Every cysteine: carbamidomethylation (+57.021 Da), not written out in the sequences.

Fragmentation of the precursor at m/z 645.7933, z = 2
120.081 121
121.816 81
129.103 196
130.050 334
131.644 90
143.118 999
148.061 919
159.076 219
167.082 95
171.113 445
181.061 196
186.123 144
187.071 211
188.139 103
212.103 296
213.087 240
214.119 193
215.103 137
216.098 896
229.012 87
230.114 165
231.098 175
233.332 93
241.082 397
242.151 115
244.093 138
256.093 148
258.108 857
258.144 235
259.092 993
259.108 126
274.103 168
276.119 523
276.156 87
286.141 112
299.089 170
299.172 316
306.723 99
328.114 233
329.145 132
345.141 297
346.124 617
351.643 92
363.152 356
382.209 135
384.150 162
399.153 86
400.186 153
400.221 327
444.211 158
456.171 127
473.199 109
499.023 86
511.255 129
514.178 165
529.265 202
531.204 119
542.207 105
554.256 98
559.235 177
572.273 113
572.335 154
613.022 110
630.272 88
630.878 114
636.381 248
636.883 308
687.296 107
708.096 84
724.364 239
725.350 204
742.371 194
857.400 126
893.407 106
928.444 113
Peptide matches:
  GLQTENVDASQE (very high, 99%)
Chemical formula: C51H83N15O24; Calculated mass: 1289.5735 Da; Share of listed intensity explained: 72%; From protein: Large ribosomal subunit protein eL31 (LOC113508400, A0A7E5X1Y5); Species: Trichoplusia ni; Observed mass: 1289.572 Da; Stretches of unproven order: G1-L2, N6-V7
Peak annotations: 130.050 y1-H2O, 143.118 a2, 148.061 y1, 159.076 internal-AS, 171.113 b2, 186.123 internal-NV-CO, 187.071 internal-DA, 212.103 internal-QT-H2O, 213.087 internal-TE-H2O, 214.119 internal-NV, 215.103 internal-VD, 216.098 internal-SQ, 230.114 internal-QT, 231.098 internal-TE, 242.151 internal-LQ, 244.093 internal-EN, 256.093 internal-DAS-H2O, 258.108 y2-H2O, 259.092 y2-NH3, 274.103 internal-DAS, 276.119 y2, 286.141 internal-VDA, 299.172 b3, 329.145 internal-NVD, 345.141 y3-H2O, 346.124 y3-NH3, 363.152 y3, 382.209 b4-H2O, 400.186 internal-NVDA, 400.221 b4, 444.211 internal-TENV, 473.199 internal-QTEN, 511.255 b5-H2O, 529.265 b5, 531.204 y5-H2O, 630.272 y6-H2O, 724.364 b7-H2O, 725.350 b7-NH3, 742.371 b7, 857.400 b8, 928.444 b9

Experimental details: Organism of origin: Trichoplusia ni. Sample conditions: strain: High Five cells; material: purified recombinant human UBR4/KCMF1/CALM1 complex with copurified insect proteins; extract: HisTrap affinity and size-exclusion purification. The digest was prepared with trypsin. Acquisition: HCD on Orbitrap Exploris 480.